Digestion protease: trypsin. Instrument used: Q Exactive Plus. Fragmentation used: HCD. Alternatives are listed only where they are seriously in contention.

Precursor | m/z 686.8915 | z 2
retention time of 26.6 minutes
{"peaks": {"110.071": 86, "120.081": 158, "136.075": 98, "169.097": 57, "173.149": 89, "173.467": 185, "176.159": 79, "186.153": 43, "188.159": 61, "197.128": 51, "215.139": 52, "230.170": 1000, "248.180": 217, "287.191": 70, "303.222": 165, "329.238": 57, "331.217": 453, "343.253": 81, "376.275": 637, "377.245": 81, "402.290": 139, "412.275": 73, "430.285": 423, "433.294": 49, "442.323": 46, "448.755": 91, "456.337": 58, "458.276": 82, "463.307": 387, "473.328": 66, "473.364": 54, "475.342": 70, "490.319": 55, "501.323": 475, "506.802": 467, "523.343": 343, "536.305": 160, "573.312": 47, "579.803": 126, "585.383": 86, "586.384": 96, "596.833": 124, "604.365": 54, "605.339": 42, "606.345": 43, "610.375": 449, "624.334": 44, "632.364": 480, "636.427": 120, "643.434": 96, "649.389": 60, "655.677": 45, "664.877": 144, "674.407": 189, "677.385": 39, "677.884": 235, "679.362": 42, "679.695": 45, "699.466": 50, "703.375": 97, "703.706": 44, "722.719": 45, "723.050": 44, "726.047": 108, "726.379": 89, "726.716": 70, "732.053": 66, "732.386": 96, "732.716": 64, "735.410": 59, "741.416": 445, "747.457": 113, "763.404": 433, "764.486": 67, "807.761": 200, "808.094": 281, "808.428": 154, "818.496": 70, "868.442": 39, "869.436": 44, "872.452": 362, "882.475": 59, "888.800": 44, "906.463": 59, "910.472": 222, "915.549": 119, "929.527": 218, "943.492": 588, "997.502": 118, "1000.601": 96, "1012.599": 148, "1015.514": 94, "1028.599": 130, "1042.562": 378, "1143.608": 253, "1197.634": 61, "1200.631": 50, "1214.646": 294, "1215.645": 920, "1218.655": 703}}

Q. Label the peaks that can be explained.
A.
y1: 376.275
y2: 463.307
y3: 610.375
y4: 741.416
y5: 872.452
y6: 943.492
y7: 1042.562
b1: 331.217
b2: 430.285
b3: 501.323
b4: 632.364
b5: 763.404
b6: 910.472
b7: 997.502
b2-H2O: 412.275
a1: 303.222
a2: 402.290
a3: 473.328
a4: 604.365
a5: 735.410
a6: 882.475
precursor-H2O++: 677.884
immonium F: 120.081
tag ion: 230.170

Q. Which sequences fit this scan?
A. [+229.1629]-TVAMMFSK[+229.1629]
Confidence: 0.99
Next best: none

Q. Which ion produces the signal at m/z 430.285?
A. The m/z 430.285 peak is b2, meaning the first 2 residues (TV), charge 1+.

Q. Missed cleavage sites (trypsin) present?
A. Zero.

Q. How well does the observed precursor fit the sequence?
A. Error in ppm: +1.8 (calculated m/z 686.8903).